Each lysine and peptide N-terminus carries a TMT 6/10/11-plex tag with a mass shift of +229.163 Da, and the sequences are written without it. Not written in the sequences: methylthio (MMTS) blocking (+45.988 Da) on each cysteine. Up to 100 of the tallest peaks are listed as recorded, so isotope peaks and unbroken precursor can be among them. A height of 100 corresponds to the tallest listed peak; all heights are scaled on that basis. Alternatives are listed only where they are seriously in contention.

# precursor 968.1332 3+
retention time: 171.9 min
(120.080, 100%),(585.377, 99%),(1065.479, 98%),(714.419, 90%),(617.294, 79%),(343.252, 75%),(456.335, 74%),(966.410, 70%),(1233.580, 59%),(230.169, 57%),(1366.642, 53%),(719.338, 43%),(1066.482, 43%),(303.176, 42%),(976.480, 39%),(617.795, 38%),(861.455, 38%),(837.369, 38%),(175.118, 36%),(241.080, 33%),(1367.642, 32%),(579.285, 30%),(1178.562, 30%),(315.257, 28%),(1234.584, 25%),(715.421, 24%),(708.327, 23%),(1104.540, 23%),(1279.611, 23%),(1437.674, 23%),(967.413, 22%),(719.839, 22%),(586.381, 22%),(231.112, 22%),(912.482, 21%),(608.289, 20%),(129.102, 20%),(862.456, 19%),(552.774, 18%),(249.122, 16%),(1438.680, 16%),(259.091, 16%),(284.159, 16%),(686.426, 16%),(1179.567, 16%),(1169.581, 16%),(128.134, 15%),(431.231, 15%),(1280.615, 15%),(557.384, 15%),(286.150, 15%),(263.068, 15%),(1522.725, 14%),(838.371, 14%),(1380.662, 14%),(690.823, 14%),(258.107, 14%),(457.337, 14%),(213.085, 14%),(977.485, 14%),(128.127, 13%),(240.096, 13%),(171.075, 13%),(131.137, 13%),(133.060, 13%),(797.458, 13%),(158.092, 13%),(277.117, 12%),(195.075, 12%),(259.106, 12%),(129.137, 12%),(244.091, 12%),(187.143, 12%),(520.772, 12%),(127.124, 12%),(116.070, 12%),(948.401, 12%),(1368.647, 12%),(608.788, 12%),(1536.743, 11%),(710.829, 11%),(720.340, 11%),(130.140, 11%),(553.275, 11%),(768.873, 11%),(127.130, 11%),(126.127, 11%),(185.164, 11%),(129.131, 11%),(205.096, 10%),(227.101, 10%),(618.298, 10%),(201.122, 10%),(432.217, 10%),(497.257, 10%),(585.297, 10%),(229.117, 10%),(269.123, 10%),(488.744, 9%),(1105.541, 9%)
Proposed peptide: LLEEM(ox)DQEFGVSTLVEEEFEQR - firm, 99%
Modified residues: oxidation on M5
Theoretical neutral mass: 2901.3793 Da
Precursor mass error: -0.5 ppm
Bond coverage: 21 of 21
Measured neutral mass: 2901.378 Da
Order taken from the database: none
Fragment assignments: 120.08 -> imm(F) | 126.13 -> reporter | 127.12 -> reporter | 127.13 -> reporter | 128.13 -> reporter | 128.13 -> reporter | 129.13 -> reporter | 129.14 -> reporter | 130.14 -> reporter | 131.14 -> reporter | 158.09 -> y1-NH3 | 175.12 -> y1 | 201.12 -> VE-CO internal | 205.10 -> FG internal | 229.12 -> VE internal | 230.17 -> tag ion | 240.10 -> QE-H2O internal | 241.08 -> EE-H2O internal | 244.09 -> DQ internal | 249.12 -> EF-CO internal | 258.11 -> QE internal | 259.09 -> EE internal | 259.11 -> EF-H2O internal | 263.07 -> M(ox)D internal | 277.12 -> EF internal | 286.15 -> y2-NH3 | 303.18 -> y2 | 315.26 -> a1 | 343.25 -> b1 | 432.22 -> y3 | 456.34 -> b2 | 457.34 -> b2 M+1 | 557.38 -> a3 | 579.29 -> y4 | 585.38 -> b3 | 586.38 -> b3 M+1 | 686.43 -> a4 | 708.33 -> y5 | 714.42 -> b4 | 715.42 -> b4 M+1 | 797.46 -> b5-CH4SO | 837.37 -> y6 | 838.37 -> y6 M+1 | 861.46 -> b5 | 862.46 -> b5 M+1 | 912.48 -> b6-CH4SO | 948.40 -> y7-H2O | 966.41 -> y7 | 967.41 -> y7 M+1 | 976.48 -> b6 | 977.49 -> b6 M+1 | 1065.48 -> y8 | 1066.48 -> y8 M+1 | 1104.54 -> b7 | 1105.54 -> b7 M+1 | 1169.58 -> b8-CH4SO | 1178.56 -> y9 | 1179.57 -> y9 M+1 | 1233.58 -> b8 | 1234.58 -> b8 M+1 | 1279.61 -> y10 | 1280.62 -> y10 M+1 | 1366.64 -> y11 | 1367.64 -> y11 M+1 | 1368.65 -> y11 M+2 | 1437.67 -> b10 | 1438.68 -> b10 M+1 | 1522.73 -> y13 | 1536.74 -> b11

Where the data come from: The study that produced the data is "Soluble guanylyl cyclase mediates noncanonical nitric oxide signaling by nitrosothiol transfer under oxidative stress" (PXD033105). Organisms in this study: Mus musculus and Rattus norvegicus. Protein digestion was performed with trypsin. The experiment used Q Exactive HF as its mass spectrometer.